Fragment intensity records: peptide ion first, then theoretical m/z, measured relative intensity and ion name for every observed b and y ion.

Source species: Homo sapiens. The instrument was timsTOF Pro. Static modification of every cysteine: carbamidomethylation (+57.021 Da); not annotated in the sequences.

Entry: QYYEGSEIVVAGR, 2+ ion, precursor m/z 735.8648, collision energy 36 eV
614.40	999 y6
1016.54	909 y10
887.49	762 y9
501.31	756 y5
292.13	660 b2
402.25	564 y4
455.19	440 b3
584.24	418 b4
303.18	390 y3
970.42	384 b8
1069.48	356 b9
857.33	344 b7
743.44	327 y7
1179.60	293 y11
830.47	198 y8

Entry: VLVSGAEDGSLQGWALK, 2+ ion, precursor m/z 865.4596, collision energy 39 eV
331.23	999 y3
399.26	951 b4
213.16	874 b2
915.44	778 b10
656.36	768 b7
1331.66	624 y13
702.39	615 y6
1418.69	615 y14
1203.60	586 y11
815.48	547 y7
312.23	480 b3
1074.56	471 y10
574.33	451 y5
959.53	394 y9
1517.76	384 y15
902.51	346 y8
1156.58	336 b12

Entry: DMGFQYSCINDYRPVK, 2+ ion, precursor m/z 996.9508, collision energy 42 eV
304.10	999 b3
891.47	500 y7
343.23	482 y3
742.29	459 b6
579.22	366 b5
777.43	366 y6
1164.58	308 y9
662.40	296 y5
1414.68	180 y11
1650.67	139 b13
1004.55	122 y8

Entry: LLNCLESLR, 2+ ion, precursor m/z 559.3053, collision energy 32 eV
891.44	999 y7
375.24	757 y3
1004.52	639 y8
617.36	615 y5
288.20	515 y2
777.39	501 y6
341.22	404 b3
504.28	377 y4
830.41	328 b7

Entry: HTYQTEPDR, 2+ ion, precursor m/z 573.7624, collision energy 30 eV
908.41	999 y7
1009.46	491 y8
745.35	374 y6
530.24	352 b4
387.20	346 y3
617.29	206 y5

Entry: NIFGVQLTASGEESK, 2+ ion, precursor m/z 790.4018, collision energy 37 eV
636.28	999 y6
531.29	891 b5
228.13	812 b2
492.23	618 y4
234.14	554 y2
873.48	510 b8
1352.67	474 y13
808.37	467 y8
921.45	424 y9
1049.51	417 y10
772.44	395 b7
1205.60	395 y12
707.32	374 y7
432.22	338 b4
1148.58	338 y11

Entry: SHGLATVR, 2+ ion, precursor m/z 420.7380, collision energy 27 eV
616.38	999 y6
282.12	336 b3
375.24	271 y3
567.29	248 b6
559.36	223 y5
446.27	206 y4
225.10	186 b2
395.20	141 b4